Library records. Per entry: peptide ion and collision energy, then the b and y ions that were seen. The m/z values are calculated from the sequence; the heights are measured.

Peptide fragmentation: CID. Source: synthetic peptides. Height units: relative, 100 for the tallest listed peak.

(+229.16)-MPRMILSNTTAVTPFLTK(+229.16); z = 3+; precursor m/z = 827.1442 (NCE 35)
361.211 / 3 (b1)
376.276 / 9 (y1)
417.768 / 10 (y5 2+)
468.292 / 7 (y6 2+)
477.323 / 23 (y2)
586.828 / 5 (b8 2+)
590.407 / 19 (y3)
637.352 / 8 (b9 2+)
687.875 / 31 (b10 2+)
723.394 / 92 (b11 2+)
737.476 / 14 (y4)
745.405 / 1 (b4)
772.928 / 100 (b12 2+)
811.472 / 2 (y13 2+)
834.529 / 85 (y5)
858.489 / 1 (b5)
871.978 / 2 (b14 2+)
933.534 / 2 (y15 2+)
935.576 / 43 (y6)
945.513 / 11 (b15 2+)
971.573 / 2 (b6)
1002.055 / 16 (b16 2+)
1034.645 / 12 (y7)
1052.578 / 9 (b17 2+)
1058.605 / 1 (b7)
1060.111 / 7 (y17 2+)
1105.682 / 6 (y8)
1172.648 / 1 (b8)
1206.729 / 3 (y9)
1273.696 / 2 (b9)
1374.744 / 2 (b10)
1445.781 / 4 (b11)
1544.849 / 7 (b12)
1645.897 / 10 (b13)

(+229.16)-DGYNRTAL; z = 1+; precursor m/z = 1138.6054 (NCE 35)
679.325 / 1 (b4)
794.416 / 100 (y7)
835.426 / 3 (b5)
936.474 / 1 (b6)
1007.511 / 3 (b7)

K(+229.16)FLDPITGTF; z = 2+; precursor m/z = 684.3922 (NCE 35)
267.134 / 2 (y2)
324.155 / 1 (y3)
415.752 / 1 (b5 2+)
425.203 / 5 (y4)
472.294 / 2 (b6 2+)
505.334 / 1 (b2)
522.818 / 8 (b7 2+)
551.329 / 5 (b8 2+)
601.853 / 100 (b9 2+)
618.418 / 6 (b3)
635.340 / 13 (y6)
733.445 / 17 (b4)
750.367 / 3 (y7)
943.581 / 22 (b6)
1044.629 / 6 (b7)
1101.651 / 3 (b8)

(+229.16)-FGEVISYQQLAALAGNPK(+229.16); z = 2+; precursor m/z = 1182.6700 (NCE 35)
376.276 / 10 (y1)
377.239 / 5 (b1)
434.260 / 5 (b2)
473.328 / 100 (y2)
563.303 / 50 (b3)
587.371 / 8 (y3)
644.393 / 51 (y4)
662.371 / 45 (b4)
715.430 / 58 (y5)
775.455 / 60 (b5)
828.514 / 42 (y6)
862.487 / 27 (b6)
899.551 / 43 (y7)
970.588 / 45 (y8)
994.554 / 2 (y17 2+)
1025.551 / 18 (b7)
1083.672 / 28 (y9)
1153.609 / 38 (b8)
1211.731 / 16 (y10)
1281.668 / 38 (b9)
1339.790 / 21 (y11)
1394.752 / 44 (b10)
1465.789 / 56 (b11)
1502.853 / 16 (y12)
1536.826 / 55 (b12)
1589.885 / 50 (y13)
1649.910 / 54 (b13)
1702.969 / 22 (y14)
1720.947 / 45 (b14)
1777.969 / 11 (b15)
1802.037 / 12 (y15)
1892.011 / 66 (b16)
1931.080 / 1 (y16)
1988.101 / 9 (y17)
1989.064 / 7 (b17)

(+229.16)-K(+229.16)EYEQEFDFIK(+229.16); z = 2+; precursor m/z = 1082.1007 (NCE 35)
376.276 / 26 (y1)
489.360 / 7 (y2)
568.821 / 2 (b5 2+)
587.428 / 14 (b1)
633.343 / 4 (b6 2+)
636.428 / 86 (y3)
706.877 / 4 (b7 2+)
716.471 / 17 (b2)
751.455 / 10 (y4)
764.390 / 42 (b8 2+)
788.890 / 1 (y10 2+)
837.924 / 16 (b9 2+)
879.534 / 10 (b3)
894.466 / 8 (b10 2+)
898.524 / 20 (y5)
1008.577 / 25 (b4)
1027.566 / 8 (y6)
1136.635 / 11 (b5)
1155.625 / 9 (y7)
1265.678 / 22 (b6)
1284.667 / 6 (y8)
1412.746 / 8 (b7)
1447.731 / 16 (y9)
1527.773 / 100 (b8)
1576.773 / 9 (y10)
1674.842 / 15 (b9)
1787.926 / 19 (b10)